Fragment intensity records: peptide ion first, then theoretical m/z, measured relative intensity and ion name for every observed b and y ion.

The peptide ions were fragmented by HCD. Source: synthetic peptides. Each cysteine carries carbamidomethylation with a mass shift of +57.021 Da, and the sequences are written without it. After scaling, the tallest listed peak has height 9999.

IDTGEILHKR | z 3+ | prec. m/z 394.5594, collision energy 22
MZ=175.119 intensity=346 annotation=y1; MZ=220.640 intensity=62 annotation=y3^2; MZ=229.118 intensity=1338 annotation=b2; MZ=277.182 intensity=52 annotation=y4^2; MZ=303.214 intensity=212 annotation=y2; MZ=330.166 intensity=69 annotation=b3;
MZ=333.724 intensity=243 annotation=y5^2; MZ=398.245 intensity=201 annotation=y6^2; MZ=426.756 intensity=1322 annotation=y7^2; MZ=440.273 intensity=565 annotation=y3; MZ=477.280 intensity=7626 annotation=y8^2; MZ=504.280 intensity=22 annotation=b9^2;
MZ=516.230 intensity=137 annotation=b5; MZ=534.793 intensity=9999 annotation=y9^2; MZ=553.357 intensity=566 annotation=y4; MZ=629.314 intensity=64 annotation=b6; MZ=666.441 intensity=308 annotation=y5; MZ=795.484 intensity=72 annotation=y6;
MZ=852.505 intensity=178 annotation=y7

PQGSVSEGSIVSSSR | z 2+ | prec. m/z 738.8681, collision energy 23
MZ=175.119 intensity=287 annotation=y1; MZ=226.119 intensity=9384 annotation=b2; MZ=262.151 intensity=181 annotation=y2; MZ=283.140 intensity=2278 annotation=b3; MZ=349.183 intensity=1036 annotation=y3; MZ=370.172 intensity=2081 annotation=b4;
MZ=436.215 intensity=3518 annotation=y4; MZ=469.241 intensity=3752 annotation=b5; MZ=535.283 intensity=2157 annotation=y5; MZ=556.273 intensity=1005 annotation=b6; MZ=648.367 intensity=1019 annotation=y6; MZ=685.315 intensity=2190 annotation=b7;
MZ=690.342 intensity=3298 annotation=y14^2; MZ=735.400 intensity=1140 annotation=y7; MZ=792.421 intensity=5678 annotation=y8; MZ=829.369 intensity=254 annotation=b9; MZ=921.464 intensity=2329 annotation=y9; MZ=942.453 intensity=803 annotation=b10;
MZ=1008.496 intensity=8515 annotation=y10; MZ=1041.521 intensity=1666 annotation=b11; MZ=1107.564 intensity=2395 annotation=y11; MZ=1128.553 intensity=262 annotation=b12; MZ=1194.596 intensity=1152 annotation=y12; MZ=1251.618 intensity=9999 annotation=y13;
MZ=1379.676 intensity=180 annotation=y14

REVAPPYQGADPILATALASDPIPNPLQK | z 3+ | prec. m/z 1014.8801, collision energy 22
MZ=147.113 intensity=1217 annotation=y1; MZ=275.171 intensity=1326 annotation=y2; MZ=385.219 intensity=371 annotation=b3; MZ=388.255 intensity=83 annotation=y3; MZ=453.774 intensity=366 annotation=y8^2; MZ=456.257 intensity=2727 annotation=b4;
MZ=485.308 intensity=4077 annotation=y4; MZ=499.756 intensity=62 annotation=b9^2; MZ=553.309 intensity=158 annotation=b5; MZ=592.788 intensity=186 annotation=b11^2; MZ=599.351 intensity=357 annotation=y5; MZ=641.315 intensity=332 annotation=b12^2;
MZ=646.864 intensity=305 annotation=y12^2; MZ=682.383 intensity=148 annotation=y13^2; MZ=696.404 intensity=9999 annotation=y6; MZ=697.857 intensity=867 annotation=b13^2; MZ=732.906 intensity=215 annotation=y14^2; MZ=754.399 intensity=1754 annotation=b14^2;
MZ=768.425 intensity=95 annotation=y15^2; MZ=789.917 intensity=2614 annotation=b15^2; MZ=809.488 intensity=259 annotation=y7; MZ=813.425 intensity=359 annotation=b7; MZ=824.967 intensity=109 annotation=y16^2; MZ=840.441 intensity=2531 annotation=b16^2;
MZ=875.960 intensity=4480 annotation=b17^2; MZ=906.541 intensity=9467 annotation=y8; MZ=930.035 intensity=171 annotation=y18^2; MZ=932.502 intensity=6362 annotation=b18^2; MZ=941.484 intensity=500 annotation=b8; MZ=968.020 intensity=7973 annotation=b19^2;
MZ=998.505 intensity=113 annotation=b9; MZ=1011.536 intensity=2766 annotation=b20^2; MZ=1021.568 intensity=2912 annotation=y9; MZ=1069.050 intensity=4228 annotation=b21^2; MZ=1069.542 intensity=5429 annotation=b10; MZ=1108.600 intensity=4824 annotation=y10;
MZ=1115.608 intensity=82 annotation=y22^2; MZ=1117.576 intensity=447 annotation=b22^2; MZ=1174.118 intensity=2973 annotation=b23^2; MZ=1179.637 intensity=3056 annotation=y11; MZ=1184.569 intensity=985 annotation=b11; MZ=1222.645 intensity=106 annotation=b24^2;
MZ=1279.666 intensity=946 annotation=b25^2; MZ=1292.721 intensity=1797 annotation=y12; MZ=1294.192 intensity=81 annotation=y25^2; MZ=1363.758 intensity=581 annotation=y13; MZ=1394.706 intensity=388 annotation=b13; MZ=1448.764 intensity=387 annotation=b28^2;
MZ=1464.806 intensity=402 annotation=y14; MZ=1507.790 intensity=225 annotation=b14; MZ=1535.843 intensity=301 annotation=y15; MZ=1578.828 intensity=267 annotation=b15; MZ=1648.927 intensity=80 annotation=y16; MZ=1679.875 intensity=94 annotation=b16;
MZ=1750.912 intensity=139 annotation=b17

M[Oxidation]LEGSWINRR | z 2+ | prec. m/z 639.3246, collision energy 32
MZ=175.119 intensity=3374 annotation=y1; MZ=261.127 intensity=2273 annotation=b2; MZ=331.220 intensity=255 annotation=y2; MZ=372.717 intensity=482 annotation=y5^2; MZ=390.169 intensity=1492 annotation=b3; MZ=416.233 intensity=462 annotation=y6^2;
MZ=444.744 intensity=9999 annotation=y7^2; MZ=447.191 intensity=298 annotation=b4; MZ=509.265 intensity=1739 annotation=y8^2; MZ=534.223 intensity=288 annotation=b5; MZ=558.347 intensity=477 annotation=y4; MZ=565.807 intensity=1850 annotation=y9^2;
MZ=744.426 intensity=557 annotation=y5; MZ=831.458 intensity=339 annotation=y6; MZ=888.480 intensity=750 annotation=y7; MZ=1017.522 intensity=812 annotation=y8; MZ=1103.530 intensity=483 annotation=b9

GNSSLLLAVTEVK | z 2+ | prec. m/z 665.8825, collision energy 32
MZ=147.113 intensity=1082 annotation=y1; MZ=172.072 intensity=3076 annotation=b2; MZ=246.181 intensity=1846 annotation=y2; MZ=259.104 intensity=1460 annotation=b3; MZ=346.136 intensity=306 annotation=b4; MZ=375.224 intensity=925 annotation=y3;
MZ=459.220 intensity=641 annotation=b5; MZ=476.271 intensity=3957 annotation=y4; MZ=572.304 intensity=388 annotation=b6; MZ=575.340 intensity=3037 annotation=y5; MZ=646.377 intensity=7753 annotation=y6; MZ=685.388 intensity=193 annotation=b7;
MZ=756.425 intensity=138 annotation=b8; MZ=759.461 intensity=9999 annotation=y7; MZ=872.545 intensity=9691 annotation=y8; MZ=985.629 intensity=3051 annotation=y9; MZ=1072.661 intensity=2356 annotation=y10; MZ=1159.693 intensity=1687 annotation=y11

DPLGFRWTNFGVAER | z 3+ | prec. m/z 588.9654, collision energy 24
MZ=175.119 intensity=207 annotation=y1; MZ=188.103 intensity=12 annotation=y3^2; MZ=213.087 intensity=1572 annotation=b2; MZ=237.637 intensity=82 annotation=y4^2; MZ=266.148 intensity=80 annotation=y5^2; MZ=304.162 intensity=122 annotation=y2;
MZ=326.171 intensity=1787 annotation=b3; MZ=339.682 intensity=541 annotation=y6^2; MZ=343.685 intensity=83 annotation=b6^2; MZ=375.199 intensity=1079 annotation=y3; MZ=383.193 intensity=728 annotation=b4; MZ=396.704 intensity=140 annotation=y7^2;
MZ=436.724 intensity=141 annotation=b7^2; MZ=447.227 intensity=104 annotation=y8^2; MZ=474.267 intensity=566 annotation=y4; MZ=487.248 intensity=483 annotation=b8^2; MZ=530.261 intensity=236 annotation=b5; MZ=531.289 intensity=2649 annotation=y5;
MZ=540.267 intensity=115 annotation=y9^2; MZ=544.270 intensity=826 annotation=b9^2; MZ=617.804 intensity=810 annotation=b10^2; MZ=618.318 intensity=1146 annotation=y10^2; MZ=646.315 intensity=415 annotation=b11^2; MZ=678.357 intensity=825 annotation=y6;
MZ=686.362 intensity=89 annotation=b6; MZ=691.852 intensity=1904 annotation=y11^2; MZ=695.849 intensity=125 annotation=b12^2; MZ=720.363 intensity=9999 annotation=y12^2; MZ=731.367 intensity=30 annotation=b13^2; MZ=776.905 intensity=2920 annotation=y13^2;
MZ=792.400 intensity=436 annotation=y7; MZ=825.431 intensity=41 annotation=y14^2; MZ=872.441 intensity=77 annotation=b7; MZ=893.448 intensity=88 annotation=y8; MZ=973.489 intensity=182 annotation=b8; MZ=1079.527 intensity=34 annotation=y9;
MZ=1087.532 intensity=331 annotation=b9; MZ=1234.600 intensity=19 annotation=b10; MZ=1291.622 intensity=55 annotation=b11

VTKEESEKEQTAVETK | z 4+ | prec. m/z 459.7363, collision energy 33
MZ=147.113 intensity=4387 annotation=y1; MZ=201.123 intensity=1238 annotation=b2; MZ=248.160 intensity=9999 annotation=y2; MZ=377.203 intensity=3503 annotation=y3; MZ=430.546 intensity=457 annotation=b11^3; MZ=458.261 intensity=780 annotation=b4;
MZ=460.228 intensity=2920 annotation=y12^3; MZ=476.271 intensity=5576 annotation=y4; MZ=517.280 intensity=754 annotation=y9^2; MZ=530.761 intensity=574 annotation=b9^2; MZ=545.941 intensity=2597 annotation=y14^3; MZ=547.309 intensity=3254 annotation=y5;
MZ=579.623 intensity=7099 annotation=y15^3; MZ=581.801 intensity=1115 annotation=y10^2; MZ=594.791 intensity=791 annotation=b10^2; MZ=625.317 intensity=2253 annotation=y11^2; MZ=648.356 intensity=2013 annotation=y6; MZ=680.833 intensity=2184 annotation=b12^2;
MZ=689.838 intensity=1889 annotation=y12^2; MZ=754.360 intensity=7724 annotation=y13^2; MZ=776.415 intensity=1001 annotation=y7; MZ=803.378 intensity=615 annotation=b7; MZ=905.457 intensity=1235 annotation=y8

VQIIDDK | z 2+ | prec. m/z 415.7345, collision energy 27
MZ=147.113 intensity=2049 annotation=y1; MZ=228.134 intensity=5087 annotation=b2; MZ=262.140 intensity=2844 annotation=y2; MZ=341.218 intensity=742 annotation=b3; MZ=366.200 intensity=256 annotation=y6^2; MZ=377.167 intensity=2290 annotation=y3;
MZ=490.251 intensity=2481 annotation=y4; MZ=603.335 intensity=9999 annotation=y5; MZ=731.393 intensity=1950 annotation=y6

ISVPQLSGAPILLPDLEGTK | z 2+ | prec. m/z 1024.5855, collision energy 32
MZ=147.113 intensity=219 annotation=y1; MZ=201.123 intensity=412 annotation=b2; MZ=248.160 intensity=76 annotation=y2; MZ=300.192 intensity=90 annotation=b3; MZ=305.182 intensity=995 annotation=y3; MZ=397.245 intensity=98 annotation=b4;
MZ=434.225 intensity=543 annotation=y4; MZ=525.303 intensity=384 annotation=b5; MZ=547.309 intensity=1622 annotation=y5; MZ=598.350 intensity=249 annotation=y11^2; MZ=638.387 intensity=113 annotation=b6; MZ=662.336 intensity=170 annotation=y6;
MZ=759.388 intensity=9999 annotation=y7; MZ=826.467 intensity=52 annotation=y16^2; MZ=853.478 intensity=196 annotation=b9; MZ=872.472 intensity=2605 annotation=y8; MZ=874.993 intensity=1966 annotation=y17^2; MZ=924.527 intensity=145 annotation=y18^2;
MZ=985.556 intensity=1925 annotation=y9; MZ=1098.641 intensity=284 annotation=y10; MZ=1176.699 intensity=64 annotation=b12; MZ=1195.693 intensity=8808 annotation=y11; MZ=1266.730 intensity=886 annotation=y12; MZ=1323.752 intensity=1932 annotation=y13;
MZ=1410.784 intensity=2820 annotation=y14; MZ=1523.868 intensity=1379 annotation=y15; MZ=1651.927 intensity=140 annotation=y16; MZ=1748.979 intensity=433 annotation=y17

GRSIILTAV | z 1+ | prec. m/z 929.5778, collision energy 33
MZ=214.130 intensity=9999 annotation=b2; MZ=290.171 intensity=2313 annotation=y3; MZ=301.162 intensity=6948 annotation=b3; MZ=414.246 intensity=4792 annotation=b4; MZ=527.330 intensity=7665 annotation=b5; MZ=640.414 intensity=7031 annotation=b6;
MZ=741.462 intensity=5986 annotation=b7; MZ=812.499 intensity=9125 annotation=b8

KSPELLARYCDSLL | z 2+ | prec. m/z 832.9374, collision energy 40
MZ=132.102 intensity=3995 annotation=y1; MZ=216.134 intensity=4907 annotation=b2; MZ=245.186 intensity=2892 annotation=y2; MZ=442.230 intensity=439 annotation=b4; MZ=555.314 intensity=479 annotation=b5; MZ=668.398 intensity=417 annotation=b6;
MZ=739.435 intensity=758 annotation=b7; MZ=895.536 intensity=670 annotation=b8; MZ=926.440 intensity=2632 annotation=y7; MZ=997.477 intensity=9553 annotation=y8; MZ=1110.561 intensity=9999 annotation=y9; MZ=1223.645 intensity=8385 annotation=y10;
MZ=1333.657 intensity=975 annotation=b11; MZ=1352.688 intensity=2790 annotation=y11; MZ=1449.741 intensity=4490 annotation=y12; MZ=1536.773 intensity=696 annotation=y13

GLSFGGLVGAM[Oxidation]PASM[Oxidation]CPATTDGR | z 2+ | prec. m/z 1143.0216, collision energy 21
MZ=175.119 intensity=268 annotation=y1; MZ=232.140 intensity=1313 annotation=y2; MZ=347.167 intensity=546 annotation=y3; MZ=448.215 intensity=1338 annotation=y4; MZ=519.256 intensity=294 annotation=b6; MZ=549.263 intensity=998 annotation=y5;
MZ=632.340 intensity=1465 annotation=b7; MZ=717.353 intensity=2058 annotation=y7; MZ=731.409 intensity=3606 annotation=b8; MZ=827.355 intensity=1244 annotation=y16^2; MZ=859.467 intensity=1338 annotation=b10; MZ=877.383 intensity=1600 annotation=y8;
MZ=883.897 intensity=585 annotation=y17^2; MZ=912.408 intensity=596 annotation=y18^2; MZ=940.919 intensity=1601 annotation=y19^2; MZ=1006.503 intensity=5102 annotation=b11; MZ=1014.453 intensity=1899 annotation=y20^2; MZ=1057.969 intensity=2734 annotation=y21^2;
MZ=1174.593 intensity=1465 annotation=b13; MZ=1279.541 intensity=9999 annotation=y12; MZ=1408.660 intensity=469 annotation=b15; MZ=1426.576 intensity=3003 annotation=y13; MZ=1497.613 intensity=512 annotation=y14; MZ=1554.635 intensity=7817 annotation=y15;
MZ=1568.691 intensity=1166 annotation=b16; MZ=1653.703 intensity=2101 annotation=y16; MZ=1736.781 intensity=405 annotation=b18

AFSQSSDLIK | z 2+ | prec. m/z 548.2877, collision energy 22
MZ=147.113 intensity=948 annotation=y1; MZ=219.113 intensity=5746 annotation=b2; MZ=260.197 intensity=382 annotation=y2; MZ=306.145 intensity=1135 annotation=b3; MZ=373.281 intensity=253 annotation=y3; MZ=395.719 intensity=255 annotation=y7^2;
MZ=434.203 intensity=360 annotation=b4; MZ=439.235 intensity=4299 annotation=y8^2; MZ=488.308 intensity=220 annotation=y4; MZ=512.769 intensity=1727 annotation=y9^2; MZ=521.235 intensity=260 annotation=b5; MZ=575.340 intensity=945 annotation=y5;
MZ=608.267 intensity=49 annotation=b6; MZ=662.372 intensity=3374 annotation=y6; MZ=723.294 intensity=96 annotation=b7; MZ=790.430 intensity=1550 annotation=y7; MZ=836.378 intensity=171 annotation=b8; MZ=877.463 intensity=9999 annotation=y8;
MZ=949.463 intensity=353 annotation=b9; MZ=1024.531 intensity=111 annotation=y9